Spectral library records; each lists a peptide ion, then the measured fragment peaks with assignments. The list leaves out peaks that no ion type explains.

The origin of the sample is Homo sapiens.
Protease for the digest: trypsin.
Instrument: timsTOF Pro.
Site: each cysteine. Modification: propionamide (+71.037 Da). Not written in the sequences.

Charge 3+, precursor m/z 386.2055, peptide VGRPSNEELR
259.093 5 int EE
288.203 8 y2
313.202 10 b3
417.244 16 y3
497.285 14 b5
520.274 4 y9-H2O²⁺
520.758 14 y9-NH3²⁺
529.277 100 y9²⁺
546.291 23 y4
611.330 11 b6
660.333 7 y5
730.335 6 y6-NH3
827.388 10 y7-NH3
844.416 39 y7
Est. probability: 0.99